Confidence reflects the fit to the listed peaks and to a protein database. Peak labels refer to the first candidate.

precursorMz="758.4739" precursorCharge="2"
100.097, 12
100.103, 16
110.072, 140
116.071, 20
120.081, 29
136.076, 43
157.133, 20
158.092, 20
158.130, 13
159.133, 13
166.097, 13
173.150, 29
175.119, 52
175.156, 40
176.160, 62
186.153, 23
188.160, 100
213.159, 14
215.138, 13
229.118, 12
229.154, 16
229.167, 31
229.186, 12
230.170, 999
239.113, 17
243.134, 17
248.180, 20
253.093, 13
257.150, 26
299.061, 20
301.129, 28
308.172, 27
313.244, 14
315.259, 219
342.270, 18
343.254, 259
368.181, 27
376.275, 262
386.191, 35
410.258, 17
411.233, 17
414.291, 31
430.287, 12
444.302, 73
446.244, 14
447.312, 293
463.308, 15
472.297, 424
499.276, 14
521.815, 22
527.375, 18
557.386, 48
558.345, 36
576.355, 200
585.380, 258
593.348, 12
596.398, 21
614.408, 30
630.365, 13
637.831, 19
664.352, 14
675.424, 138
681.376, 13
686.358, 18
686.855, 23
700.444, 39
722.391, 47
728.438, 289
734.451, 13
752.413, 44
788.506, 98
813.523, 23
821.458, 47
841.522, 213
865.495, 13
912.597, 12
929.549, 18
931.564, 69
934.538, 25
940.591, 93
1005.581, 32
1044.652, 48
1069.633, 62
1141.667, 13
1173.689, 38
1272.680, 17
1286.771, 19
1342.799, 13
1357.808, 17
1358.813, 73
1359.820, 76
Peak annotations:
y(1): 376.275
y(2): 447.312
y(3): 576.355
y(4): 675.424
y(5): 788.506
y(6): 931.564
y(7): 1044.652
y(8): 1173.689
b(1): 343.254
b(2): 472.297
b(3): 585.380
b(4): 728.438
b(5): 841.522
b(6): 940.591
b(7): 1069.633
y(2)-NH3: 430.287
y(3)-H2O: 558.345
a(1): 315.259
a(2): 444.302
a(3): 557.386
a(4): 700.444
a(5): 813.523
a(6): 912.597
int LV: 213.159
int EL-CO: 215.138
int VE: 229.118
int LE[Methyl]-CO: 229.154
int EL: 243.134
int LE[Methyl]: 257.150
int ELE[Methyl]-H2O: 368.181
int ELE[Methyl]: 386.191
int ELE[Methyl]L: 499.276
whole tag: 230.170
Peptide matches:
  [TMT6plex]-IELE[Methyl]LVEAK[TMT6plex]	0.90
Precursor error: +0.5 ppm; Explained intensity: 73%; Bond coverage: 8 of 8

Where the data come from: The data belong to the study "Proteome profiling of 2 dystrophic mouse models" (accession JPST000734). The sample under study is from Mus musculus. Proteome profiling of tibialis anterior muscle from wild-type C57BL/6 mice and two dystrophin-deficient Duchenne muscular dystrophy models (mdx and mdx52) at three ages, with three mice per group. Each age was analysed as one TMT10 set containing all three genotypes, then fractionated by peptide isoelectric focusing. Experimental condition: strain: C57BL/6 background; material: tibialis anterior muscle; health: mixed: healthy and Duchenne muscular dystrophy models; multiplexed genotypes: wild type, mdx, mdx52 (3 mice each); fraction: IEF fraction 50. Digestion enzyme: trypsin. Acquired on Q Exactive with HCD.